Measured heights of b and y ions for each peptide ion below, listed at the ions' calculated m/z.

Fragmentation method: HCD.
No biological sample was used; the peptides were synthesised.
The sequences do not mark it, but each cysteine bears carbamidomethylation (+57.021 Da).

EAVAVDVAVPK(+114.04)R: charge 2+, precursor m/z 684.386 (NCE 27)
175.119 (0.06) (y1)
201.087 (0.19) (b2)
300.155 (0.29) (b3)
371.193 (0.38) (b4)
470.261 (0.11) (b5)
514.310 (0.68) (y3)
585.288 (0.25) (b6)
613.378 (0.28) (y4)
684.415 (1.00) (y5)
755.393 (0.15) (b8)
783.484 (0.31) (y6)
854.462 (0.04) (b9)
898.510 (1.00) (y7)
997.579 (0.43) (y8)
1068.616 (0.36) (y9)

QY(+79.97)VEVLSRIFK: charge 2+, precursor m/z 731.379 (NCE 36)
147.113 (0.24) (y1)
294.181 (0.21) (y2)
372.096 (0.38) (b2)
407.265 (0.02) (y3)
471.164 (0.13) (b3)
528.250 (0.07) (b8++)
563.366 (0.13) (y4)
600.207 (0.12) (b4)
650.398 (0.53) (y5)
658.326 (0.40) (b10++)
699.275 (0.02) (b5)
763.482 (1.00) (y6)
862.551 (0.59) (y7)
991.594 (0.67) (y8)
1090.662 (0.49) (y9)
1333.692 (0.03) (y10)

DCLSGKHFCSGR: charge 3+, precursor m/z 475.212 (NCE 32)
175.119 (0.03) (y1)
276.065 (0.42) (b2)
313.639 (0.01) (y5++)
319.172 (0.09) (y3)
382.169 (0.45) (y6++)
389.149 (0.01) (b3)
446.216 (0.08) (y7++)
474.727 (0.22) (y8++)
479.203 (0.27) (y4)
518.243 (1.00) (y9++)
574.785 (0.69) (y10++)
626.271 (0.56) (y5)
654.800 (0.04) (y11++)
763.330 (0.51) (y6)
948.447 (0.03) (y8)
1035.479 (0.03) (y9)

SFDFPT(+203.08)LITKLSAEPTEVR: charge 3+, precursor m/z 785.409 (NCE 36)
175.119 (0.10) (y1)
235.108 (0.56) (b2)
274.187 (0.21) (y2)
350.135 (1.00) (b3)
497.203 (0.03) (b4)
601.330 (0.45) (y5)
615.838 (0.03) (y11++)
672.380 (0.05) (y12++)
730.373 (0.14) (y6)
801.410 (0.25) (y7)
888.442 (0.67) (y8)
1001.526 (0.55) (y9)
1129.621 (0.31) (y10)
1230.669 (0.67) (y11)
1343.753 (0.26) (y12)
1456.837 (0.11) (y13)

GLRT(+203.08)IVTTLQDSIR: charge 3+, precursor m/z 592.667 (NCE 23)
175.119 (0.07) (y1)
309.664 (0.08) (y5++)
327.214 (0.02) (b3)
366.206 (0.12) (y6++)
375.235 (0.29) (y3)
416.730 (0.13) (y7++)
467.254 (0.09) (y8++)
490.262 (0.43) (y4)
618.321 (1.00) (y5)
731.405 (0.36) (y6)
803.444 (0.03) (y12++)
832.452 (0.41) (y7)
843.493 (0.21) (b6)
933.500 (0.44) (y8)
944.541 (0.06) (b7)
1032.568 (0.03) (y9)
1045.589 (0.07) (b8)
1158.673 (0.03) (b9)

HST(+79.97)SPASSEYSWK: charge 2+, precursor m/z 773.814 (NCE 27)
147.113 (0.21) (y1)
225.098 (0.83) (b2)
333.192 (0.24) (y2)
406.112 (0.39) (b3)
420.224 (0.30) (y3)
493.144 (0.30) (b4)
583.287 (0.18) (y4)
607.722 (0.06) (b11++)
661.234 (0.08) (b6)
712.330 (0.05) (y5)
748.266 (0.07) (b7)
799.362 (0.11) (y6)
886.394 (0.13) (y7)
957.431 (0.08) (y8)
964.341 (0.14) (b9)
1054.484 (1.00) (y9)
1127.404 (0.13) (b10)
1141.516 (0.87) (y10)
1214.436 (0.15) (b11)
1322.530 (0.13) (y11)
1400.516 (0.06) (b12)

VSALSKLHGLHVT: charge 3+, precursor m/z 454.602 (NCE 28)
110.071 (0.04) (imm. H)
120.066 (0.09) (y1)
187.108 (0.20) (b2)
219.134 (0.07) (y2)
258.145 (0.04) (b3)
332.182 (0.02) (y6++)
356.193 (0.06) (y3)
371.229 (0.01) (b4)
418.753 (0.01) (b8++)
452.772 (0.04) (y8++)
469.277 (0.01) (y4)
496.288 (0.24) (y9++)
526.298 (0.09) (y5)
552.830 (0.26) (y10++)
572.335 (0.51) (b11++)
588.348 (0.56) (y11++)
621.870 (0.03) (b12++)
631.864 (1.00) (y12++)
663.357 (0.07) (y6)
776.441 (0.07) (y7)
904.536 (0.02) (y8)
991.568 (0.03) (y9)
1006.604 (0.02) (b10)
1104.652 (0.01) (y10)

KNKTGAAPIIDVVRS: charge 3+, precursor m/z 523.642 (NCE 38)
106.050 (0.02) (y1)
243.145 (0.06) (b2)
262.151 (0.05) (y2)
288.161 (0.01) (y5++)
336.195 (0.03) (b7++)
344.703 (0.01) (y6++)
361.219 (0.14) (y3)
384.722 (0.43) (b8++)
401.245 (0.01) (y7++)
441.264 (0.07) (b9++)
449.771 (0.08) (y8++)
460.288 (0.57) (y4)
575.315 (0.90) (y5)
600.346 (0.08) (b6)
671.383 (0.32) (b7)
688.399 (1.00) (y6)
768.436 (0.01) (b8)
801.483 (0.26) (y7)
881.520 (0.11) (b9)
898.536 (0.20) (y8)

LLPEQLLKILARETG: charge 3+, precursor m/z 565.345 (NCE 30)
227.175 (0.13) (b2)
380.222 (0.01) (y7++)
444.269 (0.01) (y8++)
462.231 (0.02) (y4)
533.268 (0.08) (y5)
581.329 (0.06) (b5)
621.382 (0.07) (y11++)
646.352 (0.11) (y6)
685.904 (0.08) (y12++)
734.430 (1.00) (y13++)
759.436 (0.10) (y7)
790.972 (0.03) (y14++)
887.531 (0.08) (y8)
1000.615 (0.04) (y9)
1113.699 (0.02) (y10)

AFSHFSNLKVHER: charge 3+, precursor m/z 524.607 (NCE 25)
175.119 (0.08) (y1)
219.113 (0.14) (b2)
270.648 (0.05) (y4++)
304.162 (0.02) (y2)
306.145 (0.01) (b3)
334.696 (0.05) (y5++)
391.238 (0.02) (y6++)
441.220 (0.15) (y3)
443.204 (0.05) (b4)
448.259 (0.02) (y7++)
491.775 (0.08) (y8++)
516.767 (0.04) (b9++)
540.289 (0.27) (y4)
565.309 (0.25) (y9++)
566.301 (0.08) (b10++)
590.272 (0.02) (b5)
633.839 (0.30) (y10++)
634.830 (0.02) (b11++)
668.384 (0.09) (y5)
677.355 (1.00) (y11++)
699.352 (0.06) (b12++)
750.889 (0.08) (y12++)
791.347 (0.05) (b7)
904.431 (0.15) (b8)
982.543 (0.04) (y8)
1129.611 (0.03) (y9)

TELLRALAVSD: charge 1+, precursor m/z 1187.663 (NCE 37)
221.077 (0.07) (y2)
231.098 (1.00) (b2)
344.182 (0.81) (b3)
457.266 (0.15) (b4)
613.367 (0.42) (b5)
684.404 (0.08) (b6)
731.405 (0.09) (y7)
797.488 (0.07) (b7)
844.489 (0.03) (y8)
868.525 (0.12) (b8)
957.573 (0.28) (y9)
967.594 (0.08) (b9)
1054.625 (0.14) (b10)

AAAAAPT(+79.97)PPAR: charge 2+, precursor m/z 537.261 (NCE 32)
143.081 (0.39) (b2)
175.119 (0.05) (y1)
214.119 (0.61) (b3)
285.156 (0.58) (b4)
356.193 (0.14) (b5)
359.668 (0.55) (y6++)
395.186 (0.17) (y7++)
430.705 (0.02) (y8++)
440.262 (1.00) (y4)
718.328 (0.56) (y6)
789.365 (0.23) (y7)
860.403 (0.16) (y8)
931.440 (0.08) (y9)

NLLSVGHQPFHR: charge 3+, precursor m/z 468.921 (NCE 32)
175.119 (0.21) (y1)
228.134 (0.27) (b2)
278.653 (0.03) (y4++)
312.178 (0.08) (y2)
341.218 (0.10) (b3)
411.212 (0.19) (y6++)
439.723 (0.33) (y7++)
459.246 (0.05) (y3)
489.257 (0.20) (y8++)
532.773 (0.63) (y9++)
556.299 (1.00) (y4)
589.315 (0.55) (y10++)
645.857 (0.03) (y11++)
684.358 (0.29) (y5)
821.417 (0.07) (y6)
878.438 (0.19) (y7)
977.506 (0.03) (y8)
1064.538 (0.02) (y9)

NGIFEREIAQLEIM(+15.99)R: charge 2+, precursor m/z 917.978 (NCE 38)
172.072 (0.86) (b2)
175.119 (1.00) (y1)
285.156 (0.82) (b3)
322.154 (0.03) (y2)
423.709 (0.03) (b7++)
432.224 (0.08) (b4)
435.238 (0.09) (y3)
480.251 (0.05) (b8++)
515.769 (0.06) (b9++)
561.267 (0.03) (b5)
564.281 (0.04) (y4)
579.799 (0.19) (b10++)
636.341 (0.05) (b11++)
637.848 (0.03) (y10++)
700.862 (0.04) (b12++)
717.368 (0.13) (b6)
846.410 (0.19) (b7)
876.461 (0.07) (y7)
959.495 (0.20) (b8)
1030.532 (0.32) (b9)
1118.587 (0.03) (y9)
1158.590 (0.41) (b10)
1271.674 (0.19) (b11)
1400.717 (0.59) (b12)
1513.801 (0.10) (b13)